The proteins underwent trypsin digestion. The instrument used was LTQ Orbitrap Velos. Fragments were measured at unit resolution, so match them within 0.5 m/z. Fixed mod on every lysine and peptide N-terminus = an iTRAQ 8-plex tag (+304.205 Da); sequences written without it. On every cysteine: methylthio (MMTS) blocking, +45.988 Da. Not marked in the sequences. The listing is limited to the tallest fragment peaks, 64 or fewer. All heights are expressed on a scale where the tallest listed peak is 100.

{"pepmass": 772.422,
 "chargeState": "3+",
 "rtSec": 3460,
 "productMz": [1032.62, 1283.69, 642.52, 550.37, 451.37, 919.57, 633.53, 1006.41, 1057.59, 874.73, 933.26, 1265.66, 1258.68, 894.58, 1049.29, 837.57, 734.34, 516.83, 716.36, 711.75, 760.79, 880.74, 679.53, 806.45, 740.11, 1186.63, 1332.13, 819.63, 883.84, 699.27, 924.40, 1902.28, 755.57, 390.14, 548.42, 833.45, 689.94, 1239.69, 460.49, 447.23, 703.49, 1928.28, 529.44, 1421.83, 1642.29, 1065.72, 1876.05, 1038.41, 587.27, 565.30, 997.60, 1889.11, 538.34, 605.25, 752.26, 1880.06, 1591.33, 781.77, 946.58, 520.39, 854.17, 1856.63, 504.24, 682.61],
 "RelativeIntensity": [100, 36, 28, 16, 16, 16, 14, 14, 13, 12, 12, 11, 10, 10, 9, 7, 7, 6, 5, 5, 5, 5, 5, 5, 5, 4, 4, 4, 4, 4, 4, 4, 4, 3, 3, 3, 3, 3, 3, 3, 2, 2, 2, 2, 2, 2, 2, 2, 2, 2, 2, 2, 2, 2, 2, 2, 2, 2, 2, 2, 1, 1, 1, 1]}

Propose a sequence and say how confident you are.
EGDTVLLPEYGGTEVK
Estimated confidence: 99%
Other contenders: none

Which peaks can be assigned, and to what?
  451.37 y_1
  516.83 b_7^2
  529.44 y_7^2
  550.37 y_2
  633.53 y_9-18^2
  642.52 y_9^2
  679.53 y_3
  689.94 y_10-18^2
  740.11 b_11^2
  755.57 y_11^2
  806.45 b_5
  837.57 y_5
  874.73 b_14-18^2
  894.58 y_6
  919.57 b_6
  933.26 b_15^2 or y_15-17^2
  1032.62 b_7
  1057.59 y_7
  1186.63 y_8
  1258.68 b_9
  1265.66 y_9-18
  1283.69 y_9
  1421.83 b_10